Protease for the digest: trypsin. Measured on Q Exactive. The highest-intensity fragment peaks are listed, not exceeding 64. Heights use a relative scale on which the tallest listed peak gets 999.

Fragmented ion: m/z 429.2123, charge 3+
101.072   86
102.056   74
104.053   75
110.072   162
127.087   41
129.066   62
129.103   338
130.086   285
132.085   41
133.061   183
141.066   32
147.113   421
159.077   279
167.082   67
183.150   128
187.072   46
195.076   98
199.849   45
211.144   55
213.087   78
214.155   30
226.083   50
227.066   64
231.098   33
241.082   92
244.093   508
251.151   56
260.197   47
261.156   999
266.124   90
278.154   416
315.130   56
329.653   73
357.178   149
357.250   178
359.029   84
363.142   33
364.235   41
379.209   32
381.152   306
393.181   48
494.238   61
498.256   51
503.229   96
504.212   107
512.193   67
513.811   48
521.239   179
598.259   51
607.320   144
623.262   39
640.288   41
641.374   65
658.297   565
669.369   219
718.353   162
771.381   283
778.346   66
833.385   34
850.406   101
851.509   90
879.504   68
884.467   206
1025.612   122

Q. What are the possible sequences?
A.
* SADQLIHQDMK, probability 99%

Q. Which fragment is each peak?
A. 147.113 = y1 | 278.154 = y2 | 393.181 = y3 | 521.239 = y4 | 658.297 = y5 | 329.653 = y5^2 | 771.381 = y6 | 884.467 = y7 | 159.077 = b2 | 129.103 = y1-H2O | 130.086 = y1-NH3 | 503.229 = y4-H2O | 504.212 = y4-NH3 | 640.288 = y5-H2O | 498.256 = y8-NH3^2 | 141.066 = b2-H2O | 315.130 = int(ADQ) | 357.178 = int(DQL) | 364.235 = int(LIH) | 379.209 = int(IHQ) | 381.152 = int(HQD) | 494.238 = int(IHQD) | 512.193 = int(HQDM) | 101.072 = imm. Q | 104.053 = imm. M | 110.072 = imm. H

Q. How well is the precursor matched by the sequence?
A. The expected m/z is 429.2117, making the error +1.4 ppm.

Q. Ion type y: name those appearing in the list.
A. y1, y2, y3, y4, y5, y6 and y7.